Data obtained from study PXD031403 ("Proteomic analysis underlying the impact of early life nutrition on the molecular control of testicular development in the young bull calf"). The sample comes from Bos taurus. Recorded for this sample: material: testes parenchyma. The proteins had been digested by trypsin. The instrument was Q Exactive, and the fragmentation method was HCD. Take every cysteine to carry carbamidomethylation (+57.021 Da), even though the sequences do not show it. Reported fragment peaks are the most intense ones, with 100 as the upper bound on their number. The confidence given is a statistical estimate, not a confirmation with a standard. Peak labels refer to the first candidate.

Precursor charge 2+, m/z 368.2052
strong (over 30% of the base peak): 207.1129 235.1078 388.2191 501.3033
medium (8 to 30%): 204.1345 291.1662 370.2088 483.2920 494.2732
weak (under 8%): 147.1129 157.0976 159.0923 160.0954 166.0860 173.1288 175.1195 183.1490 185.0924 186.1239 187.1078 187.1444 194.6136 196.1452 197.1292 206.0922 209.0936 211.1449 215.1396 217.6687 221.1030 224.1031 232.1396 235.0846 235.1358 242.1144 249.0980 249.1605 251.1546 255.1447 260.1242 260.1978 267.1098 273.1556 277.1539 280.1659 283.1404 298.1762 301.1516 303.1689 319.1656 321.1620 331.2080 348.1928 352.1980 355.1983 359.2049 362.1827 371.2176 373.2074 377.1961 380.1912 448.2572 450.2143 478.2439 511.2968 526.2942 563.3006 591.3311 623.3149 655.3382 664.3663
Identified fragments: 147.1129 y(1)+; 157.0976 int PS-CO; 183.1490 int LP-CO; 185.0924 int PS; 186.1239 y(2)-H2O+; 187.1078 y(2)-NH3+; 194.6136 y(4)++; 204.1345 y(2)+; 207.1129 a(2)+; 211.1449 int LP; 224.1031 int PSG-H2O; 235.1078 b(2)+; 242.1144 int PSG; 249.1605 int YL-CO; 251.1546 y(5)++; 273.1556 y(3)-H2O+; 277.1539 int YL; 280.1659 int LPS-H2O; 291.1662 y(3)+; 298.1762 int LPS; 348.1928 b(3)+; 355.1983 int LPSG; 370.2088 y(4)-H2O+; 388.2191 y(4)+; 483.2920 y(5)-H2O+; 501.3033 y(5)+; 664.3663 y(6)+
What it could be:
1. AYLPSGK	0.99
Calculated monoisotopic mass: 734.3963 Da
Precursor error: -0.6 ppm
Bonds covered: 6 of 6
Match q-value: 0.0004
Measured neutral mass: 734.396 Da
Residues the ladder does not order: none